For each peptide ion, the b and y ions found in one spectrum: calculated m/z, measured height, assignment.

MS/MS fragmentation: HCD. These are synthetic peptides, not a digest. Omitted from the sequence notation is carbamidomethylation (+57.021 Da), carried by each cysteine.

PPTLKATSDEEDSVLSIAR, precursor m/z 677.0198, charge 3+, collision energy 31
175.119 ... 9 y1
195.113 ... 2 b2
246.156 ... 7 y2
280.182 ... 2 y5++
296.160 ... 4 b3
359.240 ... 11 y3
409.245 ... 5 b4
446.272 ... 61 y4
456.245 ... 16 b9++
520.767 ... 8 b10++
537.340 ... 7 b5
559.356 ... 100 y5
585.288 ... 12 b11++
608.377 ... 1 b6
642.801 ... 30 b12++
658.425 ... 24 y6
686.317 ... 14 b13++
745.457 ... 44 y7
810.907 ... 2 y15++
860.484 ... 39 y8
867.449 ... 2 y16++
911.483 ... 7 b9
966.500 ... 17 y18++
989.526 ... 14 y9
1040.526 ... 5 b10
1118.569 ... 8 y10
1169.568 ... 2 b11
1233.596 ... 2 y11
1320.628 ... 1 y12

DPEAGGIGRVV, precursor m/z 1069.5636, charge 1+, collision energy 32
213.087 ... 1 b2
217.155 ... 1 y2
342.130 ... 1 b3
373.256 ... 1 y3
413.167 ... 1 b4
430.277 ... 1 y4
470.188 ... 1 b5
527.210 ... 3 b6
543.361 ... 1 y5
600.383 ... 1 y6
640.294 ... 1 b7
657.404 ... 1 y7
728.441 ... 10 y8
853.416 ... 1 b9
857.484 ... 1 y9
952.485 ... 1 b10
954.537 ... 100 y10

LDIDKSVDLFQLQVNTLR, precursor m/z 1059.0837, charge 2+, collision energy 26
175.119 ... 25 y1
229.118 ... 6 b2
288.203 ... 6 y2
342.202 ... 6 b3
389.251 ... 7 y3
457.229 ... 32 b4
503.294 ... 33 y4
585.324 ... 29 b5
602.362 ... 39 y5
672.356 ... 25 b6
730.421 ... 45 y6
771.425 ... 39 b7
830.973 ... 67 y14++
843.505 ... 43 y7
886.452 ... 46 b8
888.486 ... 37 y15++
945.028 ... 100 y16++
971.563 ... 55 y8
999.536 ... 34 b9
1118.632 ... 64 y9
1146.604 ... 24 b10
1231.716 ... 67 y10
1274.663 ... 13 b11
1346.743 ... 56 y11
1387.747 ... 15 b12
1445.811 ... 28 y12
1532.843 ... 50 y13

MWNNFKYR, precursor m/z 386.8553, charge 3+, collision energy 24
175.119 ... 6 y1
307.176 ... 1 y4++
318.127 ... 2 b2
338.182 ... 17 y2
364.198 ... 5 y5++
421.219 ... 37 y6++
432.170 ... 1 b3
466.277 ... 10 y3
514.259 ... 100 y7++
546.213 ... 1 b4
613.346 ... 9 y4
727.389 ... 13 y5
841.432 ... 11 y6